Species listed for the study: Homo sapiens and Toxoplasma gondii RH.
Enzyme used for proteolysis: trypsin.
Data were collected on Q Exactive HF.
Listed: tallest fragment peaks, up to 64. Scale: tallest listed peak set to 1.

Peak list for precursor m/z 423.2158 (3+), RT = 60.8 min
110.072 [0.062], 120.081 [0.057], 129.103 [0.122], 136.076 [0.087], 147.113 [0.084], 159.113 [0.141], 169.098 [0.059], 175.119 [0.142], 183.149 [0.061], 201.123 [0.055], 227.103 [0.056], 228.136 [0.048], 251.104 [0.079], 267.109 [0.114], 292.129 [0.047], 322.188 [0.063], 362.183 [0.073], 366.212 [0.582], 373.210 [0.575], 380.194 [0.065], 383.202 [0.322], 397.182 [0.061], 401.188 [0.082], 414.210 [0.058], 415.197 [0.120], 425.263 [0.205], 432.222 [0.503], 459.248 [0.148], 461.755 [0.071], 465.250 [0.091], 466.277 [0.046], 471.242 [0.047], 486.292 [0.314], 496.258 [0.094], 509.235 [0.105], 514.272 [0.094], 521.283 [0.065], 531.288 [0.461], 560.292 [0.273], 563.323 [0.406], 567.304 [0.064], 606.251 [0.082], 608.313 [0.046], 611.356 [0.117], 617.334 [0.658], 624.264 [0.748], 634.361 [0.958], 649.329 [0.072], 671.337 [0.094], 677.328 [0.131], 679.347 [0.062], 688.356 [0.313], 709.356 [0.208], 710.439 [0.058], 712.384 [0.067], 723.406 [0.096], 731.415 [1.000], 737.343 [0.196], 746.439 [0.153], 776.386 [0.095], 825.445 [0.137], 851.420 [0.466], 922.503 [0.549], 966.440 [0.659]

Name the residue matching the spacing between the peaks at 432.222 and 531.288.
The interval measures 99.066 and matches valine (V), residue mass 99.068.

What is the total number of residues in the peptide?
The peptide is 10 residues long.

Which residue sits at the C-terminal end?
R, that is, arginine.

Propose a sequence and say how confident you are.
1. HELEDLVQER | 99%

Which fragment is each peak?
110.07 immonium H | 175.12 y(1) | 267.11 b(2) | 362.18 b(3)-H2O | 380.19 b(3) | 414.21 y(3)-H2O | 415.20 y(3)-NH3 | 432.22 y(3) | 509.24 b(4) | 531.29 y(4) | 606.25 b(5)-H2O | 624.26 b(5) | 709.36 a(6) | 737.34 b(6)
Another precursor seems to contribute: SVIDYQTHFR [z=3] - 322.19 y(2) | 459.25 y(3) | 560.29 y(4) | 688.36 y(5) | 851.42 y(6) | 966.44 y(7)